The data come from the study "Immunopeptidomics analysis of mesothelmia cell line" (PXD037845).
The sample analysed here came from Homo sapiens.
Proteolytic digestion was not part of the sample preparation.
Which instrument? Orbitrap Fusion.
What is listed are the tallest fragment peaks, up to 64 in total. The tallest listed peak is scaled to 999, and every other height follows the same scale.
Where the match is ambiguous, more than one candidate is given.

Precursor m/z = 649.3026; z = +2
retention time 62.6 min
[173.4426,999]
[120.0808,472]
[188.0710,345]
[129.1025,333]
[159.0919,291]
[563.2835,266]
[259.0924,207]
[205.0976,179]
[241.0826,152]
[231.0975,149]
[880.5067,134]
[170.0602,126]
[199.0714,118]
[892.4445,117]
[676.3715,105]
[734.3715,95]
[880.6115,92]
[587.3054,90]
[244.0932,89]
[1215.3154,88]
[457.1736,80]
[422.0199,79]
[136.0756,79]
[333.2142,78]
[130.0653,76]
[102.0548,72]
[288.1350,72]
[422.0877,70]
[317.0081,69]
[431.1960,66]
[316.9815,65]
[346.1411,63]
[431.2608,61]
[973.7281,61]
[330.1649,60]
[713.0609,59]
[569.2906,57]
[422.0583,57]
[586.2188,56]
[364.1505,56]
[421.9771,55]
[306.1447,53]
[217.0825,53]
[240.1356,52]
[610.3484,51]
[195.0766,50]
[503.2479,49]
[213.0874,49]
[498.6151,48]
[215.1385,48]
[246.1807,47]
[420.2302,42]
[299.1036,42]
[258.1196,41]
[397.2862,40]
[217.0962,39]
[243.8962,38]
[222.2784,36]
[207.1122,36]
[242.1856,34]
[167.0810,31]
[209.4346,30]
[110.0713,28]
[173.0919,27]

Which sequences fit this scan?
EEFSEIKETW (99%)

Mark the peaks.
m/z 205.0976: y1
m/z 306.1447: y2
m/z 563.2835: y4
m/z 676.3715: y5
m/z 892.4445: y7
m/z 259.0924: b2
m/z 288.1350: y2-H2O
m/z 241.0826: b2-H2O
m/z 102.0548: a1
m/z 231.0975: a2
m/z 330.1649: internal-SEI
m/z 346.1411: internal-EFS-H2O
m/z 364.1505: internal-EFS
m/z 120.0808: imm(F)
m/z 159.0919: imm(W)

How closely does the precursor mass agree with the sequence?
The m/z calculates to 649.3010, so the error is +2.5 ppm.

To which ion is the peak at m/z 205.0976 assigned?
That's y1 at m/z 205.0976, in other words the last residue (W), charge 1+.